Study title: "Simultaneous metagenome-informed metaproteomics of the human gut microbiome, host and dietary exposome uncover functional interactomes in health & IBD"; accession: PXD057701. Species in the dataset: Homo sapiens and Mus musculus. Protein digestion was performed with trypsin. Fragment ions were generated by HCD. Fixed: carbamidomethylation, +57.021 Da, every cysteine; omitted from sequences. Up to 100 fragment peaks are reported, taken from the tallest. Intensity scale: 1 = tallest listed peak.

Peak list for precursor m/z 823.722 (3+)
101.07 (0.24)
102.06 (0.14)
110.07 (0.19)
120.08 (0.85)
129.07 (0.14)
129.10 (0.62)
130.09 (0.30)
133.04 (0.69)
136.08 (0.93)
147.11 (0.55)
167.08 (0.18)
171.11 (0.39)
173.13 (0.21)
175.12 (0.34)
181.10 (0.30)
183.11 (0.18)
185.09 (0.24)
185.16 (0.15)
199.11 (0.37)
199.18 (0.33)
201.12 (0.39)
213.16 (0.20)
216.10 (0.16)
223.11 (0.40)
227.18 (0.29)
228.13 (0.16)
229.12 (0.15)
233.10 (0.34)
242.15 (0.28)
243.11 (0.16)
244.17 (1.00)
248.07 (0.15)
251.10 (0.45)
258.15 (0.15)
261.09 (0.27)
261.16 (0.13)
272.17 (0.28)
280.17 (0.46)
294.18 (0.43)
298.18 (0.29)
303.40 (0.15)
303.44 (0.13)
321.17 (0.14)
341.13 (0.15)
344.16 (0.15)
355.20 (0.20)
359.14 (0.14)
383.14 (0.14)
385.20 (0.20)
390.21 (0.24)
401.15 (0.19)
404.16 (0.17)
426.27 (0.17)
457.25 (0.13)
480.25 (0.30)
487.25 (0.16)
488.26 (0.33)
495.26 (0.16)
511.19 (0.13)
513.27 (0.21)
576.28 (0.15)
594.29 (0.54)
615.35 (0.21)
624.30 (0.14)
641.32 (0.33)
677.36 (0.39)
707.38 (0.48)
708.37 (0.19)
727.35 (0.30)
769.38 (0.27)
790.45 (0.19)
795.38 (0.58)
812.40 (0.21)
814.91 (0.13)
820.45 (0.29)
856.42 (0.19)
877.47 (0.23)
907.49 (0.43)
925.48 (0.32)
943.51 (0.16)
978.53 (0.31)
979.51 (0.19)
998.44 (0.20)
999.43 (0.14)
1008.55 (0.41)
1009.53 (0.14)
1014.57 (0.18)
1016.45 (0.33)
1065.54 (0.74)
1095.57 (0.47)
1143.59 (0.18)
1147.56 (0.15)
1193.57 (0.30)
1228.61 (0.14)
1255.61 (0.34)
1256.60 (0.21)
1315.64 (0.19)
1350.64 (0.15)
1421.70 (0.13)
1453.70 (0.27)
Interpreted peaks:
mz,ion
147.11,y1 +K
294.18,y2 +F
480.25,y4 +GE
594.29,y5 +N
707.38,y6 +L
820.45,y7 +L
907.49,y8 +S
1008.55,y9 +T
1095.57,y10 +S
1255.61,y11 +C
1453.70,y13 +PT
727.35,y13(2+)
199.11,b2 +PT
298.18,b3 +V
385.20,b4 +S
513.27,b5 +Q
641.32,b6 +Q
769.38,b7 +Q
856.42,b8 +S
1016.45,b9 +C
129.10,y1-H2O
130.09,y1-NH3
576.28,y5-H2O
181.10,b2-H2O
280.17,b3-H2O
495.26,b5-H2O
624.30,b6-NH3
998.44,b9-H2O
999.43,b9-NH3
171.11,a2
341.13,internal CPT-H2O
344.16,internal SQQ
359.14,internal CPT
101.07,imm(Q)
102.06,imm(E)
120.08,imm(F)
133.04,imm(C(cam))
Leading candidate: PTVSQQQSCPTCSTSLLNGEFK (confidence 0.99)
Mods: only the fixed ones
Molecular formula: C102H165N29O38S2
Backbone bonds with an ion: 18 of 21
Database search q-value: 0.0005
Protein match: Inter-alpha-trypsin inhibitor heavy chain H1 (Itih1, Q61702)
Position in protein: 233-254
Taxon: Mus musculus
Precursor neutral mass: 2468.144 Da
Stretches of unproven order: P1-T2, P10-T11, G19-E20